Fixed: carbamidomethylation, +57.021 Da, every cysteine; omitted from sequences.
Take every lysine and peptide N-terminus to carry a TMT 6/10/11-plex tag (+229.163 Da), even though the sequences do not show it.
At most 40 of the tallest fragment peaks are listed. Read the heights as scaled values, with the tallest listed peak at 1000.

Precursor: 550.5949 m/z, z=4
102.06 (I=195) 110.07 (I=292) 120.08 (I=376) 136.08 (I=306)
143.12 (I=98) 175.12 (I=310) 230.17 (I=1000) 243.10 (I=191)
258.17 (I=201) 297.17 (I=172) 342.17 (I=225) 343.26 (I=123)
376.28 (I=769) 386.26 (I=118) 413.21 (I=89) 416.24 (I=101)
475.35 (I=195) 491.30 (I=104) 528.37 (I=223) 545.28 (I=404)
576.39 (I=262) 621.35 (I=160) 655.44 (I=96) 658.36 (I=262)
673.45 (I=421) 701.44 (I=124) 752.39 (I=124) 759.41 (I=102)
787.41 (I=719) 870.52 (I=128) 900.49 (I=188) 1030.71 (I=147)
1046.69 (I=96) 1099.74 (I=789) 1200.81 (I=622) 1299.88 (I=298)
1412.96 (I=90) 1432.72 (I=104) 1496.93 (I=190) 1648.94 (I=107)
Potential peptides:
  GEEIEIVGIKPTVK 99%
Modifications: only the fixed ones
Formula: C92[13C]12H178N19[15N]3O28
Calculated monoisotopic mass: 2198.3495 Da
Precursor mass error: +0.5 ppm
Source protein: Elongation factor Tu (tuf1, Q0K5Z9)
Residues: 242-255
Order not fixed by the main ion series: G1-E2, G8-I9
Matched peaks:
  230.17 whole tag
  376.28 y1
  787.41 b5
  1200.81 y7
  673.45 y4
  545.28 b3
  1299.88 y8
  576.39 y3
  658.36 b4
  528.37 int GIK
  102.06 imm. E
  475.35 y2
  900.49 b6
  1030.71 y5
  759.41 a5
  416.24 b2
  655.44 y4-H2O
  1412.96 y9

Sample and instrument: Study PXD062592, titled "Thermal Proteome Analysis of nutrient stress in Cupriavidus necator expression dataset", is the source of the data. Material from Cupriavidus necator H16 was analysed. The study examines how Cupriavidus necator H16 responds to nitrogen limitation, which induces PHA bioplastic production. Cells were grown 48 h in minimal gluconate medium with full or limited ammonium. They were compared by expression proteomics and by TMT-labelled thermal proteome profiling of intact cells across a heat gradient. Sample details: strain: H16; material: cells. Enzyme used for proteolysis: trypsin. MS used: Q Exactive. Fragment m/z values are singly charged equivalents where a charge could be assigned, and as recorded otherwise.